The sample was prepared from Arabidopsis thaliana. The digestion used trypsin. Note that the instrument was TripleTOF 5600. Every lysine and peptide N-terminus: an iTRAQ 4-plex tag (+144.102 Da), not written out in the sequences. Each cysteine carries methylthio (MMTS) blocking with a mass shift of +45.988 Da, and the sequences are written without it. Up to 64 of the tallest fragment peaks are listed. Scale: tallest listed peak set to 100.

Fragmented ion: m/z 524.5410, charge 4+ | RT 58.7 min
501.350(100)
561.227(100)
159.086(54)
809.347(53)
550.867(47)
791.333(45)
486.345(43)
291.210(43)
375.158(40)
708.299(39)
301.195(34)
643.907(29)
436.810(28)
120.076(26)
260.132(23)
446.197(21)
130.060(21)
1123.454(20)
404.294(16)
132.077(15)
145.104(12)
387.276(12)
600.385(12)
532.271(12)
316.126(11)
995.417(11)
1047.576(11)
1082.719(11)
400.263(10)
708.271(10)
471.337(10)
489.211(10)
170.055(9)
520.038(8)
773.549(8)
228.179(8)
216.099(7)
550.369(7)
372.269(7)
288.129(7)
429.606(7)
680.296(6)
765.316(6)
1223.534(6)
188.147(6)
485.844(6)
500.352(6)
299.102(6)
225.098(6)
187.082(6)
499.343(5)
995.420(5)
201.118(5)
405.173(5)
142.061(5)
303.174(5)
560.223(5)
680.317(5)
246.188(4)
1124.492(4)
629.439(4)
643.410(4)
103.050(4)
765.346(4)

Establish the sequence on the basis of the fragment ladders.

The precursor ion at m/z 524.5410 carries charge 4+, so its neutral mass is 2094.135 Da.

y series read C-terminus first; origin at water plus a proton (19.018):
y1 291.210: +272.192 = K(+144.10)
y2 404.294: +113.084 = L/I
y3 501.350: +97.056 = P
y4 773.549: +272.199 = K(+144.10)
Gap between the last y ion and the whole peptide (MH+): 1321.59 = a gap (residues unknown)

From a start of one proton (1.007), the b ions read from the N-terminal end:
b1 260.132: +259.125 = D with the terminal +144.10
b2 375.158: +115.026 = D
b3 446.197: +71.039 = A
b4 561.227: +115.030 = D
b5 708.299: +147.072 = F
b6 809.347: +101.048 = T
b7 995.420: +186.073 = W
b9 1223.534: +228.114 = a gap (could be D + L/I, or E + V, in either order)

The complement of y 773.549 lies 99.07 from b 1223.534: V

Result: DDADFTW<228.114>VKPLK, incomplete where a mass is shown. I and L are not distinguished.

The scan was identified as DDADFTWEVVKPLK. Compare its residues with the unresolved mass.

The gap of 228.114 is EV, calculated 228.111.
Its calculated mass is 2094.136 Da, and the precursor gives 2094.135.

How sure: high
Labelled peaks: 501.350 is y3, 561.227 is b4, 809.347 is b6, 550.867 is y7(2+), 791.333 is b6-18, 486.345 is y6(2+), 291.210 is y1, 375.158 is b2, 708.299 is b5, 643.907 is y8(2+), 436.810 is y5(2+), 260.132 is b1, 446.197 is b3, 404.294 is y2, 387.276 is y4(2+), 600.385 is int(EVVK), 316.126 is int(WE), 1082.719 is y7-18, 471.337 is int(VVK), 520.038 is precursor-18(4+), 773.549 is y4, 372.269 is int(VK), 429.606 is y8(3+), 680.296 is a5, 1223.534 is b9, 995.420 is b7